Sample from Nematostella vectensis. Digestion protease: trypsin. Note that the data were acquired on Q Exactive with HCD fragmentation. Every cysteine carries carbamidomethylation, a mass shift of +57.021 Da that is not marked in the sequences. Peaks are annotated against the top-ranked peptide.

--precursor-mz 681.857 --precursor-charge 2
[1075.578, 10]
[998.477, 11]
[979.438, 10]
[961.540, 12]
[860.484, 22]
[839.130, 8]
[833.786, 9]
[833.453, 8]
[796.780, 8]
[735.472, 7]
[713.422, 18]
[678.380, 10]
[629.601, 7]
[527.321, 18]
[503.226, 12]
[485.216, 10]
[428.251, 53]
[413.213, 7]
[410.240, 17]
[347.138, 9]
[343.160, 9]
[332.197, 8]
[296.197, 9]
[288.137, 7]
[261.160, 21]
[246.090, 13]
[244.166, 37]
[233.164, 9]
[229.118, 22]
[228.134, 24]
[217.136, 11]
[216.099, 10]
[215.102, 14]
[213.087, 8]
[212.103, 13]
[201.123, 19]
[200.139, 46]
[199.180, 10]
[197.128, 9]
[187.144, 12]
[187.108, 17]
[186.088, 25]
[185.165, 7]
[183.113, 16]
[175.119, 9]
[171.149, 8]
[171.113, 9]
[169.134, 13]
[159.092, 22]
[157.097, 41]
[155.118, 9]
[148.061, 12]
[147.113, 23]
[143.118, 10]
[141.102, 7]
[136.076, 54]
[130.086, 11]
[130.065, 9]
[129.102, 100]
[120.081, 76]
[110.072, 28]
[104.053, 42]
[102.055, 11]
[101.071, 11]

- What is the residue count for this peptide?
  12 amino acid residues.

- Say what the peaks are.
  y1 +K 147.113
y2 +P 244.166
y4 +PS 428.251
y5 +V 527.321
y7 +SV 713.422
y8 +F 860.484
y9 +T 961.540
y10 +N 1075.578
b1 +(+43.01)-I 157.097
b2 +M 288.137
b4 +NT 503.226
y1-NH3 130.086
y4-H2O 410.240
b4-H2O 485.216
a1 129.102
VP-CO internal 169.134
SV internal 187.108
VP internal 197.128
NT internal 216.099
MN internal 246.090
VVP internal 296.197
MNT internal 347.138
imm. M 104.053
imm. F 120.081

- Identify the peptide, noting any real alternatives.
  (+43.01)-IMNTFSVVPSPK 90%

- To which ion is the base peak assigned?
  The ion at m/z 129.102 is a1, corresponding to the first residue (I), charge 1+, minus CO.

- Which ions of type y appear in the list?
  y1, y2, y4, y5, y7, y8, y9 and y10.

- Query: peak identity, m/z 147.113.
  m/z 147.113, ion y1, the last residue (K), charge 1+.